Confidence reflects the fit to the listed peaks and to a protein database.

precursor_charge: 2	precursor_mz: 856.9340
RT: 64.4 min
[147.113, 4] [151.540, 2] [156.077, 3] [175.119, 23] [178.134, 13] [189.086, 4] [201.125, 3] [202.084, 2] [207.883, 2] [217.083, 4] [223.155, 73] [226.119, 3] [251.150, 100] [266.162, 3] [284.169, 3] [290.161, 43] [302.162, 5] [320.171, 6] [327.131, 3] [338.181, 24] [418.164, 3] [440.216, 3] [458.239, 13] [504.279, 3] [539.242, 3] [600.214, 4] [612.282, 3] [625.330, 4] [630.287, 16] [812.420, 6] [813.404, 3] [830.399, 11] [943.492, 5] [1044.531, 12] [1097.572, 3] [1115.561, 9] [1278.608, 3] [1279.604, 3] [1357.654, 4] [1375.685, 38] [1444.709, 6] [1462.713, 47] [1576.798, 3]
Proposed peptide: HLSPYATLTVGDSSHK, probability 0.99
Modifications: none; Theoretical neutral mass: 1711.8529 Da; Matched intensity: 74%; Cleavages seen: 11 of 15; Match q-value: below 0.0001; Protein: Extended synaptotagmin-1 (ESYT1, Q9BSJ8); Position in protein: 818-833; Taxon: Homo sapiens; Stretches of unproven order: H1-L2, T9-V10, G11-D12
Fragment annotation:
[147.113, 4] [y1] [151.540, 2] [none] [156.077, 3] [none] [175.119, 23] [none] [178.134, 13] [none] [189.086, 4] [none] [201.125, 3] [internal LS] [202.084, 2] [none] [207.883, 2] [none] [217.083, 4] [none] [223.155, 73] [a2] [226.119, 3] [none] [251.150, 100] [b2] [266.162, 3] [y2-H2O] [284.169, 3] [y2] [290.161, 43] [none] [302.162, 5] [none] [320.171, 6] [b3-H2O] [327.131, 3] [none] [338.181, 24] [b3] [418.164, 3] [none] [440.216, 3] [none] [458.239, 13] [y4] [504.279, 3] [none] [539.242, 3] [none] [600.214, 4] [none] [612.282, 3] [y6-H2O] [625.330, 4] [none] [630.287, 16] [y6] [812.420, 6] [none] [813.404, 3] [none] [830.399, 11] [y8] [943.492, 5] [y9] [1044.531, 12] [y10] [1097.572, 3] [y11-H2O] [1115.561, 9] [y11] [1278.608, 3] [y12] [1279.604, 3] [y12 iso1] [1357.654, 4] [y13-H2O] [1375.685, 38] [y13] [1444.709, 6] [y14-H2O] [1462.713, 47] [y14] [1576.798, 3] [none]

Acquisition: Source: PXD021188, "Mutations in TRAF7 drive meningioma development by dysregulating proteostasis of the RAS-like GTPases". Organism(s): Homo sapiens. The digesting enzyme was trypsin. The instrument was Q Exactive HF.